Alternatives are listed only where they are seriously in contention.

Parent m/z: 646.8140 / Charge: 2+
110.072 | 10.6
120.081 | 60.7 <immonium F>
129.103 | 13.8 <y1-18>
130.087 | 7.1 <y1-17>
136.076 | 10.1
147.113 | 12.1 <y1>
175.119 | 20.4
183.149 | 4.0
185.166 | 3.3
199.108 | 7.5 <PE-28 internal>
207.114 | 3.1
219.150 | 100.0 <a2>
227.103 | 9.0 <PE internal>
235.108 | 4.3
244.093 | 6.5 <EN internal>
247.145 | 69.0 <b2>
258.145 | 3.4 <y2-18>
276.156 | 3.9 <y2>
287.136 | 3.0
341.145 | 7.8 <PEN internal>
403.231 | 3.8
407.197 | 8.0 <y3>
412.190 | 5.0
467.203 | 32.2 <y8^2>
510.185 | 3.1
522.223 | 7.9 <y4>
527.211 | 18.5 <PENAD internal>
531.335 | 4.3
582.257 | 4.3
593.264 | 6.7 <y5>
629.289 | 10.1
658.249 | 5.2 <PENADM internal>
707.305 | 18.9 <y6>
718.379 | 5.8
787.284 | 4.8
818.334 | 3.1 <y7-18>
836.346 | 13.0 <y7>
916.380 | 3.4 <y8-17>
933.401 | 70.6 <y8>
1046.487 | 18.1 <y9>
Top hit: FVLPENADMEK (high)
PTMs: none
Formula: C57H89N13O19S
Mass error: +1.2 ppm
Bonds covered: 9 of 10
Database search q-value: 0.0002
Neutral mass: 1291.613 Da

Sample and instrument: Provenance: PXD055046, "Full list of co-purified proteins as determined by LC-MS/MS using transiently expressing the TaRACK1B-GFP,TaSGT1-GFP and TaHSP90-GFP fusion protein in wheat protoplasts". Source organism: Triticum aestivum. Sample details: material: protoplasts; genotype: transient expression of TaSGT1-GFP; treatment: bait TaSGT1-GFP; time: 16 h after transfection; extract: immunoprecipitation eluate. The proteins had been digested by trypsin. MS/MS fragmentation: HCD.